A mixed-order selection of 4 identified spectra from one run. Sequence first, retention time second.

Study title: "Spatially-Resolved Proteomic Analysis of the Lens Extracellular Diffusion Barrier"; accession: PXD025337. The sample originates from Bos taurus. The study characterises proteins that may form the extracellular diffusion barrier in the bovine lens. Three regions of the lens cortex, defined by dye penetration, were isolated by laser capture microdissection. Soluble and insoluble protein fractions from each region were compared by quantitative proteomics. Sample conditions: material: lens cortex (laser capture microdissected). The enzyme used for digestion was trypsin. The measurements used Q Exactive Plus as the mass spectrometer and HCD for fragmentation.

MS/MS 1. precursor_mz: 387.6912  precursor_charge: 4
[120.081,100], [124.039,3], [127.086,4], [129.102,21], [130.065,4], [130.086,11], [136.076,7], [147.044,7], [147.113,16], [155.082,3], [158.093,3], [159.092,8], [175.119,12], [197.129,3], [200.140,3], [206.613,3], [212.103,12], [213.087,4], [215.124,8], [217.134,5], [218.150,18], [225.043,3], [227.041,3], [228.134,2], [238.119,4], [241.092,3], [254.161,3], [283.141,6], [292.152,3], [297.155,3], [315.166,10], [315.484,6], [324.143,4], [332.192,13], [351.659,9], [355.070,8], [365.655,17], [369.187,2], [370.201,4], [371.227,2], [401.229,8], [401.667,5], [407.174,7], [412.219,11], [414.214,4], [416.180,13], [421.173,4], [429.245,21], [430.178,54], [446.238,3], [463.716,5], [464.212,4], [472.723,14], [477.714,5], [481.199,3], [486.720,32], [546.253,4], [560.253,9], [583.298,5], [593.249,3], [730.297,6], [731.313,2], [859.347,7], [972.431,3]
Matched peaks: {"147.11": "y1", "218.15": "y2", "332.19": "y3", "429.25": "y4", "215.12": "y4^2", "155.08": "b2", "593.25": "b5", "365.66": "b6^2", "859.35": "b7", "430.18": "b7^2", "972.43": "b8", "486.72": "b8^2", "560.25": "b9^2", "129.10": "y1-18", "130.09": "y1-17", "200.14": "y2-18", "315.17": "y3-17", "412.22": "y4-17", "206.61": "y4-17^2", "421.17": "b7-18^2", "477.71": "b8-18^2", "127.09": "a2", "212.10": "int(PN)", "213.09": "int(PD)", "283.14": "int(PNA)", "324.14": "int(HW)", "120.08": "imm F", "159.09": "imm W"}
Possible sequences:
1. GPDHWHELFPNAK (confident, 99%)
Retention time: 37.7 min

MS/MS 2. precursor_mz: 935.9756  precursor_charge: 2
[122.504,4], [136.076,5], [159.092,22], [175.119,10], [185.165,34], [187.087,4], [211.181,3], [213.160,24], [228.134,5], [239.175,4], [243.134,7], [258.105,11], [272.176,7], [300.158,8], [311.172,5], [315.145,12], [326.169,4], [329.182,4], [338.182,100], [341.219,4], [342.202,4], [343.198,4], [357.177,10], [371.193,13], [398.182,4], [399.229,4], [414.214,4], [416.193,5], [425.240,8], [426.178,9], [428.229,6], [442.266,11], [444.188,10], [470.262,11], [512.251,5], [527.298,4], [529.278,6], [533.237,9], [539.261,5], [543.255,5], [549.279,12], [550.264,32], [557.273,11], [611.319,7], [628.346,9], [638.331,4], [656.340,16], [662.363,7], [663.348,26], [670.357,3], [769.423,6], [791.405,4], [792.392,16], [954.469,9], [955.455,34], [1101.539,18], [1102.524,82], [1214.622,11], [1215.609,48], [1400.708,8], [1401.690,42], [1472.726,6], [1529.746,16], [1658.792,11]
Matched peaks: {"175.12": "y1", "338.18": "y2", "550.26": "y4", "663.35": "y5", "792.39": "y6", "955.46": "y7", "1102.52": "y8", "1215.61": "y9", "1401.69": "y10", "1472.73": "y11", "1529.75": "y12", "1658.79": "y13", "213.16": "b2", "342.20": "b3", "399.23": "b4", "470.26": "b5", "656.34": "b6", "769.42": "b7", "533.24": "y4-17", "543.26": "y8-17^2", "638.33": "b6-18", "185.17": "a2", "442.27": "a5", "628.35": "a6", "243.13": "int(LE)", "300.16": "int(LEG)", "315.15": "int(GAW)", "326.17": "int(LPN(deam))", "371.19": "int(LEGA)", "428.23": "int(GAWI)", "444.19": "int(EGAW)", "136.08": "imm Y", "159.09": "imm W"}
Possible sequences:
1. VLEGAWIFYELPN(deam)YR (confident, 99%)
Retention time: 62.6 min

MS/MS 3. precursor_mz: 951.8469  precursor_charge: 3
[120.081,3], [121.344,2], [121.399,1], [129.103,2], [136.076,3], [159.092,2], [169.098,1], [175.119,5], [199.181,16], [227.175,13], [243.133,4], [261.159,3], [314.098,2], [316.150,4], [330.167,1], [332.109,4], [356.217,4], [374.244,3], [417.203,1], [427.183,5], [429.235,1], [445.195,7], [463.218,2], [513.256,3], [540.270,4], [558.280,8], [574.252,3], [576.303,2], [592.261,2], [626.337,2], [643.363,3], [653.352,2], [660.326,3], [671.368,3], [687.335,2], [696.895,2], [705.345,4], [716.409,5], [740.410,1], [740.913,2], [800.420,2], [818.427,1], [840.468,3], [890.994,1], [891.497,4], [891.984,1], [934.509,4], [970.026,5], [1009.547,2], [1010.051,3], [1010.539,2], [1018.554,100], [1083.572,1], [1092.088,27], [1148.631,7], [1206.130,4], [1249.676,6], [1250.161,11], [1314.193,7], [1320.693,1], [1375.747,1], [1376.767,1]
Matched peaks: {"175.12": "y1", "716.41": "y6", "696.90": "y11^2", "740.41": "y12^2", "840.47": "y14^2", "890.99": "y15^2", "934.51": "y16^2", "970.03": "y17^2", "1018.55": "y18^2", "1092.09": "y19^2", "1148.63": "y20^2", "1314.19": "y23^2", "227.18": "b2", "356.22": "b3", "558.28": "b5", "671.37": "b6", "818.43": "b7", "1375.75": "y11-17", "1009.55": "y18-18^2", "1010.05": "y18-17^2", "1083.57": "y19-17^2", "540.27": "b5-18", "653.35": "b6-18", "800.42": "b7-18", "199.18": "a2", "643.36": "a6", "169.10": "int(PA)", "243.13": "int(LE)", "261.16": "int(LF)", "314.10": "int(ESD-18)", "316.15": "int(SDL)", "330.17": "int(LES)", "332.11": "int(ESD)", "445.20": "int(LESD)", "463.22": "int(SDLF)", "120.08": "imm F", "136.08": "imm Y"}
Possible sequences:
1. LLESDLFPASTSLSPFYLRPPSFLR (confident, 99%)
Retention time: 64.5 min

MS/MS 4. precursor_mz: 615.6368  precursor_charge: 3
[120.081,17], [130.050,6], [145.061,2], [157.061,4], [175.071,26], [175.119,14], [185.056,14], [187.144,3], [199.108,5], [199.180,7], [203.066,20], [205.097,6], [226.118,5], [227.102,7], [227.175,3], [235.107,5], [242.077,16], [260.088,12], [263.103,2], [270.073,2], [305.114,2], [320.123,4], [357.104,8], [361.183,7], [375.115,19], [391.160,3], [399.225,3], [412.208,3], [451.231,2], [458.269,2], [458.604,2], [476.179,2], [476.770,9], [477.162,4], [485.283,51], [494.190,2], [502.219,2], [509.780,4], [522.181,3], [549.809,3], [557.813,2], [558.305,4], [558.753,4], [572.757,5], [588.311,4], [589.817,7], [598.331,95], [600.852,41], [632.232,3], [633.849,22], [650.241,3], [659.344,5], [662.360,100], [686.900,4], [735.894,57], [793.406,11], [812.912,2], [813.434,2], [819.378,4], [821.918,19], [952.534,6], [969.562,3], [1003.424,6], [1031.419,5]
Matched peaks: {"175.12": "y1", "969.56": "y8", "485.28": "y8^2", "549.81": "y9^2", "598.33": "y10^2", "633.85": "y11^2", "662.36": "y12^2", "735.89": "y13^2", "793.41": "y14^2", "821.92": "y15^2", "203.07": "b2", "260.09": "b3", "375.12": "b4", "522.18": "b5", "650.24": "b7", "952.53": "y8-17", "476.77": "y8-17^2", "589.82": "y10-17^2", "812.91": "y15-18^2", "185.06": "b2-18", "242.08": "b3-18", "357.10": "b4-18", "632.23": "b7-18", "175.07": "a2", "494.19": "a5", "145.06": "int(SG)", "199.11": "int(PQ(deam)-28)", "205.10": "int(FG)", "226.12": "int(PQ)", "227.10": "int(PQ(deam))", "235.11": "int(DF-28)", "263.10": "int(DF)", "320.12": "int(GDF)", "391.16": "int(DFGA)", "120.08": "imm F"}
Possible sequences:
1. DSGDFGAPQ(deam)PQVQSVRR (confident, 98%)
Retention time: 29.2 min